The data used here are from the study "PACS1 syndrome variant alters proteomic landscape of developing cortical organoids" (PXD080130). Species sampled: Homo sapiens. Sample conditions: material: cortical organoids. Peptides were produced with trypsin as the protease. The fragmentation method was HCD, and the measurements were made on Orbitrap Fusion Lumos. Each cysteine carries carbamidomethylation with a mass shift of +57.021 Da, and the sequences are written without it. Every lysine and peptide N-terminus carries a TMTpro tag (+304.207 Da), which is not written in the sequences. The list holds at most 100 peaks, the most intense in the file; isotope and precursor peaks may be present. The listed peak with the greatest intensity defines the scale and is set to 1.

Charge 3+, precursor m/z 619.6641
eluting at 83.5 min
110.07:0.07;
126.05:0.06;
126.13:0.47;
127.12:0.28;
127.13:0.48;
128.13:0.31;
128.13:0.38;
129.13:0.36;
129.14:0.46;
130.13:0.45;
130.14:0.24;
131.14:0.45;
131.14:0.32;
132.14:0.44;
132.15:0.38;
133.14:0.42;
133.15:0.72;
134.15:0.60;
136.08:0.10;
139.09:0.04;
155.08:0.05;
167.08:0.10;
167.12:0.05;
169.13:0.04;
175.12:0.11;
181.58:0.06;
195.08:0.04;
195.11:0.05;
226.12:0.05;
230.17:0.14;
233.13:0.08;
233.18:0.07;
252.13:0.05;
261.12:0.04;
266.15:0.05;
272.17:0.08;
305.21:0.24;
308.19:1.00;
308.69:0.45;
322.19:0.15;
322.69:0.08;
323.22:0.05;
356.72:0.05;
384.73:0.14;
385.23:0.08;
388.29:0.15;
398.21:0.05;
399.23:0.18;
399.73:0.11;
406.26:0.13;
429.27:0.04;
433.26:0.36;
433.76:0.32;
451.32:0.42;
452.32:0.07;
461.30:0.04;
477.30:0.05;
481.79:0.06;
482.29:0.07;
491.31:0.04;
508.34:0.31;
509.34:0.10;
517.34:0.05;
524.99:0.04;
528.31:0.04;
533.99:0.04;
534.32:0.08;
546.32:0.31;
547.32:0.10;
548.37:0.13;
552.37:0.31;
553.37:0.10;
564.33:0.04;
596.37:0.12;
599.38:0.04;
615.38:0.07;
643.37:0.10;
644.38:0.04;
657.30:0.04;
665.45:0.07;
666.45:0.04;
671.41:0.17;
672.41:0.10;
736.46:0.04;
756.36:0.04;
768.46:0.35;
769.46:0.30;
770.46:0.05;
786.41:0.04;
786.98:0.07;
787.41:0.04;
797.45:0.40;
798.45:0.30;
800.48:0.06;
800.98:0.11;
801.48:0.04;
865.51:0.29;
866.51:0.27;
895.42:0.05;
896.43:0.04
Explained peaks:
| m/z | ion |
|---|---|
| 451.32 | y1 |
| 508.34 | y2 |
| 671.41 | y3 |
| 768.46 | y4 |
| 384.73 | y4++ |
| 865.51 | y5 |
| 433.26 | y5++ |
| 481.79 | y6++ |
| 406.26 | b1 |
| 477.30 | b2 |
| 895.42 | b6 |
| 546.32 | b3-H3PO4 |
| 643.37 | b4-H3PO4 |
| 797.45 | b6-H3PO4 |
| 252.13 | internal PPG |
| 136.08 | imm. Y |
| 305.21 | cleaved tag |
| 126.13 | reporter |
| 127.12 | reporter |
| 127.13 | reporter |
| 128.13 | reporter |
| 128.13 | reporter |
| 129.13 | reporter |
| 129.14 | reporter |
| 130.13 | reporter |
| 130.14 | reporter |
| 131.14 | reporter |
| 131.14 | reporter |
| 132.14 | reporter |
| 132.15 | reporter |
| 133.14 | reporter |
| 133.15 | reporter |
| 134.15 | reporter |
| 385.23 | y4++ isotope |
| 433.76 | y5++ isotope |
| 452.32 | y1 isotope |
| 482.29 | y6++ isotope |
| 509.34 | y2 isotope |
| 547.32 | b3-H3PO4 isotope |
| 644.38 | b4-H3PO4 isotope |
| 672.41 | y3 isotope |
| 769.46 | y4 isotope |
| 770.46 | y4 2nd isotope |
| 798.45 | b6-H3PO4 isotope |
| 866.51 | y5 isotope |
| 896.43 | b6 isotope |
Best hit: TAS(ph)PPGPPPYGK
Confidence in the match: 0.99
Modified residues: phosphorylation on S3 | Molecular formula: C70[13C]14H132N15[15N]4O25P | Theoretical neutral mass: 1855.9730 Da | Precursor mass error: -1.4 ppm | Matched intensity: 70% | From protein: Atrophin-1 (ATN1, P54259)